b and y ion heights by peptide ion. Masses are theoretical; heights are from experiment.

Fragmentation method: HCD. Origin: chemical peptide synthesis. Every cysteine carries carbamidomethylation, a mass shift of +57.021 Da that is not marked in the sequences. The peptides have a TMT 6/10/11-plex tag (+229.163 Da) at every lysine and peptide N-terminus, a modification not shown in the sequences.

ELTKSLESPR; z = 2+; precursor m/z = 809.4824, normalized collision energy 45
175.119	509	y1+
272.172	290	y2+
359.213	999	b1+
472.297	280	b2+
488.246	60	y4+
509.321	140	b5++
565.863	70	b6++
573.345	240	b3+
601.330	30	y5+
630.384	130	b7++
688.362	100	y6+
930.602	100	b4+
1017.634	70	b5+
1045.620	60	y7+
1146.668	60	y8+
1259.761	90	b7+
1443.846	120	b9+

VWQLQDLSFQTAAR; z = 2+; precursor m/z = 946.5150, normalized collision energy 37
175.119	350	y1+
246.156	60	y2+
317.193	80	y3+
329.239	999	b1+
418.241	80	y4+
515.318	360	b2+
546.299	60	y5+
643.377	500	b3+
693.368	70	y6+
756.461	190	b4+
780.400	120	y7+
884.519	100	b5+
893.484	529	y8+
999.546	290	b6+
1008.511	120	y9+
1112.630	70	b7+
1136.569	140	y10+
1199.662	70	b8+
1249.654	150	y11+
1346.731	20	b9+
1377.712	90	y12+
1474.789	10	b10+
1563.791	210	y13+
1717.911	30	b13+

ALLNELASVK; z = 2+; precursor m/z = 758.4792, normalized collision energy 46
301.207	999	b1+
376.276	410	y1+
414.291	699	b2+
475.344	100	y2+
527.375	290	b3+
562.376	150	y3+
633.413	130	y4+
641.418	290	b4+
746.497	60	y5+
770.461	340	b5+
875.540	20	y6+
883.545	110	b6+
954.582	50	b7+
989.583	30	y7+
1041.614	20	b8+
1102.667	10	y8+

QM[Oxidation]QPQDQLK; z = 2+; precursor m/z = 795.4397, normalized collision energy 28
358.229	480	b1+
376.276	509	y1+
479.282	30	y6++
489.360	160	y2+
505.264	170	b2+
617.418	999	y3+
633.323	420	b3+
732.445	110	y4+
858.434	30	b5+
860.504	30	y5+
957.557	579	y6+
973.461	440	b6+
1085.615	70	y7+
1101.520	40	b7+
1214.604	90	b8+
1232.651	60	y8+

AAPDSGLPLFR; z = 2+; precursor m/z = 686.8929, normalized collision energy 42
175.119	649	y1+
301.207	999	b1+
322.187	100	y2+
372.244	619	b2+
435.271	20	y3+
469.297	30	b3+
532.324	280	y4+
584.324	350	b4+
645.408	50	y5+
671.356	100	b5+
702.430	80	y6+
728.378	579	b6+
789.462	889	y7+
841.462	340	b7+
904.489	60	y8+
938.514	30	b8+
1001.541	220	y9+
1051.599	30	b9+
1072.579	110	y10+

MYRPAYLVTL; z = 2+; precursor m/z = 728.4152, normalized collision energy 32
132.102	60	y1+
233.150	500	y2+
332.218	40	y3+
361.211	80	b1+
424.736	40	b5++
506.268	150	b6++
524.274	40	b2+
562.810	569	b7++
612.344	999	b8++
662.868	609	b9++
680.375	70	b3+
776.455	20	y7+
848.465	20	b5+
1011.528	40	b6+
1095.620	60	y9+
1124.612	130	b7+
1223.681	140	b8+
1324.729	10	b9+

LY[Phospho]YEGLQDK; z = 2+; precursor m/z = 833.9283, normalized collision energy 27
343.254	190	b1+
376.276	999	y1+
491.303	130	y2+
586.284	120	b2+
619.361	170	y3+
732.445	50	y4+
749.347	60	b3+
789.467	290	y5+
878.390	240	b4+
918.509	80	y6+
935.411	50	b5+
1048.495	100	b6+
1081.573	90	y7+
1176.554	70	b7+
1291.581	509	b8+
1324.602	80	y8+

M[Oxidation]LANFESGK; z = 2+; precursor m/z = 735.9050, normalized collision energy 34
376.276	269	y1+
377.206	653	b1+
433.297	500	y2+
490.290	269	b2+
520.329	999	y3+
561.327	192	b3+
649.372	500	y4+
675.370	154	b4+
796.440	423	y5+
822.438	77	b5+
910.483	500	y6+
951.481	77	b6+
981.520	461	y7+
1094.604	384	y8+

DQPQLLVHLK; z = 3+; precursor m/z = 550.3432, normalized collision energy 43
313.713	330	y3++
345.197	220	b1+
363.247	20	y4++
376.276	829	y1+
473.256	999	b2+
489.360	849	y2+
570.308	60	b3+
626.419	370	y3+
698.367	589	b4+
725.487	110	y4+
811.451	340	b5+
838.571	30	y5+
924.535	140	b6+
951.655	10	y6+
1023.604	50	b7+

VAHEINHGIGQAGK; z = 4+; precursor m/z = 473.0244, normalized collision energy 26
217.152	60	y2++
252.671	90	y3++
269.171	150	b3++
316.700	10	y4++
329.239	10	b1+
333.692	120	b4++
344.193	80	b7+++
345.211	20	y5++
363.200	350	b8+++
376.276	170	y1+
390.234	20	b5++
400.276	100	b2+
400.894	140	b9+++
419.902	160	b10+++
433.297	999	y2+
447.256	70	b6++
462.588	539	b11+++
486.267	150	b12+++
498.793	10	y8++
504.334	679	y3+
515.785	120	b7++
537.335	50	b3+
544.296	589	b8++
555.815	20	y9++
600.838	210	b9++
612.357	50	y10++
629.349	390	b10++
632.393	40	y4+
666.377	30	b4+
676.878	80	y11++
689.414	190	y5+
693.378	410	b11++
728.897	30	b12++
779.461	30	b5+
893.504	40	b6+

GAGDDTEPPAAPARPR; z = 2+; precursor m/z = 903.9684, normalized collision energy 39
175.119	100	y1+
272.172	170	y2+
287.192	160	b1+
358.229	140	b2+
415.250	60	b3+
418.248	50	y8++
428.273	30	y3+
466.775	270	y9++
530.277	629	b4+
581.820	130	y11++
596.363	130	y5+
639.333	140	y12++
645.304	949	b5+
667.400	90	y6+
746.352	200	b6+
768.386	120	b14++
816.913	130	b15++
835.490	90	y8+
875.394	999	b7+
932.542	829	y9+
972.447	60	b8+
1140.537	50	b10+
1162.633	240	y11+
1211.574	100	b11+
1277.660	110	y12+

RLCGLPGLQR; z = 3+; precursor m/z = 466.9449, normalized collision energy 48
175.119	999	y1+
193.639	290	b1++
250.181	30	b2++
285.672	90	y5++
303.178	110	y2+
330.197	130	b3++
358.707	360	b4++
386.271	130	b1+
415.249	330	b5++
416.262	140	y3+
463.776	170	b6++
473.283	699	y4+
492.287	300	b7++
499.355	250	b2+
570.336	769	y5+
659.386	60	b3+
716.407	160	b4+
740.441	90	y7+
829.492	110	b5+
900.472	50	y8+
926.544	20	b6+
983.566	60	b7+
1013.556	30	y9+